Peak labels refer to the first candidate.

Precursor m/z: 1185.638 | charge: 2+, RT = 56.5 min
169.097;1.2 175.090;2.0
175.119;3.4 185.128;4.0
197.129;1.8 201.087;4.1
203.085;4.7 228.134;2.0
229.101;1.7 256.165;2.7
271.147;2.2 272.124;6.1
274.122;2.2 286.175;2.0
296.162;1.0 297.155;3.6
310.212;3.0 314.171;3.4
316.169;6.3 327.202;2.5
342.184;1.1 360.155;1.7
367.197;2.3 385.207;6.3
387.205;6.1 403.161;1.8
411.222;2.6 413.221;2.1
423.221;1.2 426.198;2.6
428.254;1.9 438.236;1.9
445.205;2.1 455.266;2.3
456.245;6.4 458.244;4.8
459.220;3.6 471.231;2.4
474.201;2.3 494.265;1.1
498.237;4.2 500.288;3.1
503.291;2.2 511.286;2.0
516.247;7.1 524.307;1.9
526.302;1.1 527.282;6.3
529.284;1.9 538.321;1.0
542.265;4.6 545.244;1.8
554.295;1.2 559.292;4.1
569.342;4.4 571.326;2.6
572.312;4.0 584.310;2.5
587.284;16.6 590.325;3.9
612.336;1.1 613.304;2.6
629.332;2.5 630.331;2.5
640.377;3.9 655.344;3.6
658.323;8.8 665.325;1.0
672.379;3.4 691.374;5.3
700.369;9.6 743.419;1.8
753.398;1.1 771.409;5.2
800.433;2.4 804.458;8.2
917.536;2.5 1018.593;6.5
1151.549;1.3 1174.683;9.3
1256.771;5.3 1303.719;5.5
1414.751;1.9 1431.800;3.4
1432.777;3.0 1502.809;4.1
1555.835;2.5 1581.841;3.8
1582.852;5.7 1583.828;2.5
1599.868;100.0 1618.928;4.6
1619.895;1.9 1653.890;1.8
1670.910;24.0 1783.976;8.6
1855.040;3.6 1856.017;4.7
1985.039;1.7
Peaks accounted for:
m/z 169.10: int AP
m/z 175.09: a2
m/z 175.12: y1
m/z 185.13: int LA
m/z 201.09: int AE
m/z 203.09: b2
m/z 256.17: int ALA
m/z 272.12: int AEA
m/z 296.16: int LAE-H2O
m/z 297.16: int PAQ
m/z 314.17: int LAE
m/z 316.17: b3
m/z 385.21: int LAEA
m/z 387.21: b4
m/z 426.20: int PAQE
m/z 498.24: b5-H2O
m/z 503.29: y4
m/z 516.25: b5
m/z 559.29: a6
m/z 572.31: y5-H2O
m/z 587.28: b6
m/z 590.33: y5
m/z 672.38: a7
m/z 691.37: y6
m/z 700.37: b7
m/z 753.40: b8-H2O
m/z 771.41: b8
m/z 800.43: y15^2+
m/z 804.46: y7
m/z 917.54: y8
m/z 1018.59: y9
m/z 1174.68: y11
m/z 1303.72: y12
m/z 1414.75: y13-NH3
m/z 1502.81: y14
m/z 1581.84: y15-H2O
m/z 1582.85: y15-NH3
m/z 1599.87: y15
m/z 1653.89: y16-NH3
m/z 1670.91: y16
m/z 1783.98: y17
m/z 1855.04: y18
Peptide: AMLAEALAPAQEGVTILTSSQLR (confidence 0.99)
Calculated monoisotopic mass: 2369.2624 Da | Matched intensity: 67% | Bond coverage: 17 of 22 | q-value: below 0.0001 | Measured neutral mass: 2369.261 Da | Order taken from the database: A1-M2, A10-Q11, G13-V14, S20-L22

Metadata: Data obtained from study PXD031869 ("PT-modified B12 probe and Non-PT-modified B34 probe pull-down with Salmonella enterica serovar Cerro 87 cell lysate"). Source species: Salmonella enterica subsp. enterica serovar Cerro. Sample details: strain: Cerro 87; material: cell lysate pull-down; medium: LB; treatment: PT-modified DNA probe B12 pull-down. The protease used was trypsin. Acquisition instrument: Q Exactive.